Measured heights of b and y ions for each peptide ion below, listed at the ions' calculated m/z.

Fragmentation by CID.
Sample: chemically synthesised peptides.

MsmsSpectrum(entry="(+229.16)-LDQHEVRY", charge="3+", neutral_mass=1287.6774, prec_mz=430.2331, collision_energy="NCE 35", mzs=[458.281,416.209,566.293,586.340,352.180,437.251,362.203,338.182,476.258,703.352,182.081,343.254,554.309], intensities=[100,29,28,18,14,14,13,4,3,3,1,1,1], label=["b2","y6++","y4","b3","y5++","y3","b4++","y2","b6++","y5","y1","b1","b7++"])

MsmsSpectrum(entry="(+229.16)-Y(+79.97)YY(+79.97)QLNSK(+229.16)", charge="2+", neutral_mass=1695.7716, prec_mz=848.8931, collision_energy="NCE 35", mzs=[473.200,463.308,577.351,1224.586,1234.478,690.435,376.276,1007.351,818.493,1120.436,636.263,879.293,1061.523,1321.510,345.721,612.797,531.265], intensities=[100,71,69,66,64,54,53,53,52,52,21,20,15,12,2,2,1], label=["b1","y2","y3","y7","b6","y4","y1","b4","y5","b5","b2","b3","y6","b7","y4++","y7++","y6++"])

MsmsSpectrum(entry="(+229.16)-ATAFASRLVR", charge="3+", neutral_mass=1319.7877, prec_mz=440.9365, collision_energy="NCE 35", mzs=[473.292,573.845,524.311,620.361,175.119,467.769,387.271,510.801,691.398,402.255,274.187,424.759,460.277,315.706,301.207,351.224,778.430,272.190,630.405,543.373,701.442], intensities=[100,86,63,58,45,43,35,32,18,15,11,9,8,6,5,5,4,3,3,2,2], label=["b3","b9++","b8++","b4","y1","b7++","y3","y9++","b5","b2","y2","y7++","y8++","y5++","b1","y6++","b6","y4++","y5","y4","y6"])

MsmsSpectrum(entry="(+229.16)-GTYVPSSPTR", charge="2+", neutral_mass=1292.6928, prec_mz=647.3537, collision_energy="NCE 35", mzs=[551.303,921.488,650.371,906.468,743.405,834.456,1119.588,388.239,1007.516,287.192,373.219,460.251,547.283,644.336,453.738,747.424], intensities=[100,40,24,24,19,17,17,16,14,9,9,6,4,3,2,2], label=["b3","b7","b4","y8","y7","b6","b9","b2","y9","b1","y3","y4","y5","y6","y8++","b5"])

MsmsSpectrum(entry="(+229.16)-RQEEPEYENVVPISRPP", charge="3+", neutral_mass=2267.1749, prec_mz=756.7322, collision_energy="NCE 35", mzs=[702.833,801.902,666.393,765.462,645.812,499.759,581.291,643.372,772.415,978.573,569.341,700.364,748.891,864.530,386.271,456.257,998.510,1028.537,333.700,813.412,322.190,554.311,635.843,850.428,906.970,1404.659,1496.774,1602.796,369.224,383.235,435.238,514.330,941.963,1107.616,1270.679,1290.616], intensities=[100,76,73,15,13,10,7,7,6,6,5,5,5,5,4,4,4,4,3,3,2,2,2,2,2,2,2,2,1,1,1,1,1,1,1,1], label=["b9++","b11++","y6","y7","b8++","b6++","b7++","b3","b4","y9","y5","y12++","y13++","y8","b1","y4","b6","b15++","y6++","y14++","b3++","y10++","y11++","b12++","b13++","b9","y13","b11","y3","y7++","b5++","b2","y16++","y10","y11","b8"])

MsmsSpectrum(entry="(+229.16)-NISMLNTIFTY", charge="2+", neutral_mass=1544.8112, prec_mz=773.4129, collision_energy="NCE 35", mzs=[1116.628,430.197,1263.697,758.372,788.454,1003.544,283.129,675.370,644.329,902.497,543.281,544.329,871.456,1202.613,344.213,457.297,1089.529,1002.496], intensities=[100,39,24,18,13,13,12,10,9,9,7,4,4,4,3,3,3,1], label=["b8","y3","b9","y6","b5","b7","y2","b4","y5","b6","y4","b3","y7","y10","b1","b2","y9","y8"])

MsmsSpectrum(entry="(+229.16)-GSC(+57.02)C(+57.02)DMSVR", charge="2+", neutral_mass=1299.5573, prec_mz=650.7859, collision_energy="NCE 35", mzs=[809.312,492.260,607.287,1027.384,1126.453,534.254,940.352,694.285,361.219,374.224,767.317,927.348,1014.380,246.634,274.187,287.192,464.178], intensities=[100,78,13,13,11,10,10,4,3,3,3,3,3,2,2,2,2], label=["b5","y4","y5","b7","b8","b3","b6","b4","y3","b2","y6","y7","y8","y4++","y2","b1","y7++"])

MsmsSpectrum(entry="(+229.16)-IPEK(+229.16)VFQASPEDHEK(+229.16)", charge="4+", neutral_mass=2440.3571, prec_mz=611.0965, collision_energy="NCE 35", mzs=[700.377,900.501,505.318,729.940,492.253,376.276,686.424,842.987,321.692,513.342,650.905,343.254,689.370,646.356,379.206,757.404,642.377,586.876,463.807,983.500,625.012,505.926,535.769,569.350,253.163,708.852,758.386,886.447,571.288,1070.532,1458.872,635.317,778.466,1141.569,443.727,1025.676,1172.744], intensities=[100,89,62,52,47,43,42,38,35,35,34,32,32,29,27,21,20,19,18,14,12,11,11,9,7,6,6,4,3,3,3,2,2,2,1,1,1], label=["y14+++","b12++","y2","b9++","y6++","y1","b8++","b11++","y3++","b5++","b7++","b1","b14+++","b13+++","y4++","y4","y3","b6++","b4++","y6","y12+++","y11+++","y7++","b3","y2++","y10++","y11++","y5","y8++","y7","b9","y9++","b10++","y8","y5++","b5","b6"])

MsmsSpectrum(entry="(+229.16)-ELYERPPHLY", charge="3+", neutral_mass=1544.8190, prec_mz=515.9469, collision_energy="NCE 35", mzs=[626.330,456.240,557.808,460.756,509.282,295.165,182.081,682.880,920.504,432.224], intensities=[100,66,31,30,16,13,3,3,3,1], label=["y5","y7++","b7++","b5++","b6++","y2","y1","b9++","b5","y3"])

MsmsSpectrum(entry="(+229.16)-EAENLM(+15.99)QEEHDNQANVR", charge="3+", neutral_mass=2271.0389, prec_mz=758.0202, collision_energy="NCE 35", mzs=[786.419,701.369,816.396,477.231,673.335,953.455,459.267,728.832,907.397,933.455,999.937,1049.471,1082.497,1319.599,541.752,559.292,587.326,942.915,1190.556,1211.540], intensities=[100,62,62,50,50,50,25,25,25,25,25,25,25,25,12,12,12,12,12,12], label=["b5","y6","y7","y8++","b4","y8","y4","b10++","b13++","b6","b15++","b16++","y9","b9","y9++","b3","y5","b14++","b8","y10"])